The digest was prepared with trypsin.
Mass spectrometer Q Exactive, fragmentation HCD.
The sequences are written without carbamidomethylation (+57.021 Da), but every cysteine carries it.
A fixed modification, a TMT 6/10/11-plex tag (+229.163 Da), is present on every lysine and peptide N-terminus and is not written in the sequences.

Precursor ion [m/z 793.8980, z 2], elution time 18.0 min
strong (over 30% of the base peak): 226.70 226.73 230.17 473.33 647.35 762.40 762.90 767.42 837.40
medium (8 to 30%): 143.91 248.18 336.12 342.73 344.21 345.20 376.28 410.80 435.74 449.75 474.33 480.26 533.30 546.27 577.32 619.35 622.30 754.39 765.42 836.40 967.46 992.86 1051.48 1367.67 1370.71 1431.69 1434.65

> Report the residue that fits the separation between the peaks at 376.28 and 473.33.
The spacing comes out at 97.05. That corresponds to proline (P), residue mass 97.05.

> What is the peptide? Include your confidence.
DYNVDMM[+15.9949]PK - 0.85 / DYNVDM[+15.9949]MPK - 0.15
These differ only in where the modification sits.

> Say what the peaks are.
230.17 whole tag | 473.33 y2 | 836.40 b5 | 345.20 b1 | 474.33 y2 isotope | 376.28 y1 | 622.30 b3 | 480.26 a2

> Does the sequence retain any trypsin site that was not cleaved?
None present.

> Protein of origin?
Guanosine nucleotide diphosphate dissociation inhibitor 1 (GDI1, Q96254), residues 70 to 78; the same sequence is also encoded elsewhere (other genes: 2).